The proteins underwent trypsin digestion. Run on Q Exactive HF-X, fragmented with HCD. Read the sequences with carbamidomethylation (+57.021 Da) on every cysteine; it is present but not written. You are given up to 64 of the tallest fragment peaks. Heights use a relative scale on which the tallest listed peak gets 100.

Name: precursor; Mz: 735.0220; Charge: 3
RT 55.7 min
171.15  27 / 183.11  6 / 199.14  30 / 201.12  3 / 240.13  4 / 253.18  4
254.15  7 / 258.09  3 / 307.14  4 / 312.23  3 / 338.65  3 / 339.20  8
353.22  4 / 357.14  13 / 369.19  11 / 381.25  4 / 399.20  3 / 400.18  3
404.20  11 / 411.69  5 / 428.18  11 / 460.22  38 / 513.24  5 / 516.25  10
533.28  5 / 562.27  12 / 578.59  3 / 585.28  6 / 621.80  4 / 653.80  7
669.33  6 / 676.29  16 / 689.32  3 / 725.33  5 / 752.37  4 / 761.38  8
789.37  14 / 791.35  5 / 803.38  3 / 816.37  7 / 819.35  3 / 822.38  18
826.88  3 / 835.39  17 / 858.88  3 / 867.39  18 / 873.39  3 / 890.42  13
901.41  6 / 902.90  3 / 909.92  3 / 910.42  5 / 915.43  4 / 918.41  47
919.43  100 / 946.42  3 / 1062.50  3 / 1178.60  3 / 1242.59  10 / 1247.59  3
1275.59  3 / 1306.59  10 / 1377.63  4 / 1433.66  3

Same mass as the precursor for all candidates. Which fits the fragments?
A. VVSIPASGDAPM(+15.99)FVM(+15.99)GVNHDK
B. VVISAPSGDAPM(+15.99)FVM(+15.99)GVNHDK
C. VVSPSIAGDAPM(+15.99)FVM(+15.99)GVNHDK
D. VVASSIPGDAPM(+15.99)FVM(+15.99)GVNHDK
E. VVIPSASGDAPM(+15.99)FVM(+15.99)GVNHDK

VVISAPSGDAPM(+15.99)FVM(+15.99)GVNHDK (B). Matches among the b and y ions: 12 for A, 15 for B, 11 for C, 11 for D and 13 for E.

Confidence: 99%
Fragment annotation:
  399.20 y3
  513.24 y4
  669.33 y6
  816.37 y7
  915.43 y8
  1062.50 y9
  1306.59 y11
  653.80 y11++
  1377.63 y12
  689.32 y12++
  867.39 y16++
  902.90 y17++
  946.42 y18++
  199.14 b2
  312.23 b3
  752.37 y7-CH4SO
  1242.59 y11-CH4SO
  621.80 y11-CH4SO++
  835.39 y16-CH4SO++
  858.88 y16-NH3++
  381.25 b4-H2O
  171.15 a2
  357.14 internal PSGD
  428.18 internal PSGDA